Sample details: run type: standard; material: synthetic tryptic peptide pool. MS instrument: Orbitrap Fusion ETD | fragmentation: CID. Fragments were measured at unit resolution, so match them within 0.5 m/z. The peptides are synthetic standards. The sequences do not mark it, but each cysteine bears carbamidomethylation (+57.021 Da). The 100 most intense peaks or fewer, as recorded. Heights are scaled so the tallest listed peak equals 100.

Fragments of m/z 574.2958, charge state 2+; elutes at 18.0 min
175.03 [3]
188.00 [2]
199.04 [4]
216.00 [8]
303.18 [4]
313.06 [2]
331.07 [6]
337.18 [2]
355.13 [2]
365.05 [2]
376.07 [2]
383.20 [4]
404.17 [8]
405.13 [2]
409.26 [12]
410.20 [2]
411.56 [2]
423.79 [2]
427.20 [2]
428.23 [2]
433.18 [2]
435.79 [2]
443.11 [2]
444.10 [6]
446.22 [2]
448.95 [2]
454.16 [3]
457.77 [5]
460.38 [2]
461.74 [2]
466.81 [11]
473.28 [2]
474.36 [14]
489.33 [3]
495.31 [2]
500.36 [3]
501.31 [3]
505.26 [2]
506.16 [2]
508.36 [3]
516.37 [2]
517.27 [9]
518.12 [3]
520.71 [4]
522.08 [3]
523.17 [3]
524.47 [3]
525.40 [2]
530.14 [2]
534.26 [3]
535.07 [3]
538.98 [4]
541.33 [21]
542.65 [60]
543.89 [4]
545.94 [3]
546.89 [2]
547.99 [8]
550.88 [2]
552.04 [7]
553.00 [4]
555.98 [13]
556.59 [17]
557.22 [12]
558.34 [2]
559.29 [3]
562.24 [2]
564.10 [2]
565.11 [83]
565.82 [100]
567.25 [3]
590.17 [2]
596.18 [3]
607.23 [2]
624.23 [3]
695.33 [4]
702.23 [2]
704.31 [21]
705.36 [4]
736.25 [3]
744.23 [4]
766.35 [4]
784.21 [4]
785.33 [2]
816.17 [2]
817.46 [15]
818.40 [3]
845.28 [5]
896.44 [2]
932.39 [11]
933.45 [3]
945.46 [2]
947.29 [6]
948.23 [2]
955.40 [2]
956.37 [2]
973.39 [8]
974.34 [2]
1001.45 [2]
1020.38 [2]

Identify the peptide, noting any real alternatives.
NTDLYHTKR 99%

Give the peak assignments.
y1 +R at 175.03 | y3 +TK at 404.17 | y4 +H at 541.33 | y5 +Y at 704.31 | y6 +L at 817.46 | y6++ at 409.26 | y7 +D at 932.39 | y7++ at 466.81 | y8++ +T at 517.27 | b2 +NT at 216.00 | b3 +D at 331.07 | b4 +L at 444.10 | b6 +YH at 744.23 | b7 +T at 845.28 | b8 +K at 973.39 | b2-NH3 at 199.04 | b3-H2O at 313.06 | precursor-H2O++ at 565.11 | y3 13C at 405.13 | y5 13C at 705.36 | y6 13C at 818.40 | y7 13C at 933.45 | b8 13C at 974.34

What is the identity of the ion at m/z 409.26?
The signal at m/z 409.26 corresponds to y6++, namely the last 6 residues (LYHTKR), charge 2+.

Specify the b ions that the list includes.
b2, b3, b4, b6, b7 and b8.

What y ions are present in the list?
y1, y3, y4, y5, y6, y7 and y8.